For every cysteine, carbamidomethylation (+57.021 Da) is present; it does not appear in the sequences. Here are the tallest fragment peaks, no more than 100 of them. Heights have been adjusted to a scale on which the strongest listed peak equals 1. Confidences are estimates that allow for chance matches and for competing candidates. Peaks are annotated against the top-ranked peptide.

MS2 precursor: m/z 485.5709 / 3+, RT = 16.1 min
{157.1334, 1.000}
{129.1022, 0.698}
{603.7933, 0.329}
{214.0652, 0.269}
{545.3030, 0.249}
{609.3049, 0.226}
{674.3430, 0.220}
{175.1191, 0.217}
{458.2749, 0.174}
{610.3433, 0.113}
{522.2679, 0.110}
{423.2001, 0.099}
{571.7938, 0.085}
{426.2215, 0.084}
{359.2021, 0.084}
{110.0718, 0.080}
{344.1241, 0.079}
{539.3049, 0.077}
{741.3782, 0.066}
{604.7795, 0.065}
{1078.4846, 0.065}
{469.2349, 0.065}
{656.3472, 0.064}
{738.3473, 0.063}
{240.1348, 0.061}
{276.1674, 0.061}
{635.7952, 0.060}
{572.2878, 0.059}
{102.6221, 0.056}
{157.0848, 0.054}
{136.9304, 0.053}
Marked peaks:
* 175.1191 = y1+
* 276.1674 = y2+
* 423.2001 = y3+
* 522.2679 = y4+
* 609.3049 = y5+
* 738.3473 = y6+
* 635.7952 = y10++
* 359.2021 = y3-CH4SO+
* 458.2749 = y4-CH4SO+
* 545.3030 = y5-CH4SO+
* 1078.4846 = y9-CH4SO+
* 603.7933 = y10-CH4SO++
* 157.1334 = a2+
Suggested sequence: AIKEQM[Oxidation]ESVM[Oxidation]TR - 99%
Formula: C58H103N17O22S2
Precursor error: +0.3 ppm
Explained intensity: 55%
Protein's organism: Dreissena polymorpha
Neutral mass: 1453.691 Da
Order taken from the database: A1-I2, K3-M6

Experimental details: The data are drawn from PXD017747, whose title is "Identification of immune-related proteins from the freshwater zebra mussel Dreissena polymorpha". Derived from Dreissena polymorpha. Digestion enzyme: trypsin. Instrument = Q Exactive HF.